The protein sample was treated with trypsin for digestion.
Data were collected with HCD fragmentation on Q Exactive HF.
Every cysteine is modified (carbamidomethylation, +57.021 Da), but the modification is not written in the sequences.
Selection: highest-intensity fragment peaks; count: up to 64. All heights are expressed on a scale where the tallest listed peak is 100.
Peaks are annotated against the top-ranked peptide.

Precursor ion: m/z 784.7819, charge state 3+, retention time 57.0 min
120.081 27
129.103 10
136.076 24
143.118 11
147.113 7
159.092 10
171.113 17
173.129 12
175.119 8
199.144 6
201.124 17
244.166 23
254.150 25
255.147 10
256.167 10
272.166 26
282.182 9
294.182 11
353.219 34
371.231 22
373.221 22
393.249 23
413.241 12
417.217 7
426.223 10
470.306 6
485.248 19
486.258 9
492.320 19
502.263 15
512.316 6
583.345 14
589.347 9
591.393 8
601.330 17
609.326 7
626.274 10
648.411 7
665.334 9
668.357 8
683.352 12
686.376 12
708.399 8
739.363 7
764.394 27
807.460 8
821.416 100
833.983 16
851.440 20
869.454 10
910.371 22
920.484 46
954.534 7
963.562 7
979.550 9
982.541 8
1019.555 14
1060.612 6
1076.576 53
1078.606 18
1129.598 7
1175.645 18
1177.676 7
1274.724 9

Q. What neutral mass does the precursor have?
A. 2351.324 Da. Working: subtract the proton mass 1.00728 from the m/z, then multiply by 3.

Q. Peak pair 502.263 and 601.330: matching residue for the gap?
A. Measured gap 99.067 versus residue mass 99.068: a match to valine (V).

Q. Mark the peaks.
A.
immonium Y 136.076
a2 143.118
b2 171.113
internal VT-CO 173.129
y1 175.119
internal VV 199.144
internal VT 201.124
a3 244.166
b3-H2O 254.150
y2-NH3 255.147
internal VVG 256.167
internal PPV 294.182
b4-H2O 353.219
b4 371.231
y3 373.221
internal PPVV 393.249
internal PPVVV 492.320
y4 502.263
y5 601.330
b7-H2O 668.357
b7 686.376
y6 764.394
y7 821.416
y16^2 833.983
y8 920.484
b10 979.550
y19-H2O^2 982.541
y9 1019.555
b11-H2O 1060.612
y10 1076.576
b11 1078.606
y11 1175.645
b12 1177.676
y12 1274.724

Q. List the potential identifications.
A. AVTVVDTPPVVVVGVVGYVETPR - very likely

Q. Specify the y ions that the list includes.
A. y1, y3, y4, y5, y6, y7, y8, y9, y10, y11, y12 and y16.

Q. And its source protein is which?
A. Large ribosomal subunit protein uL3 (RPL3, P14126), residues 75 to 97.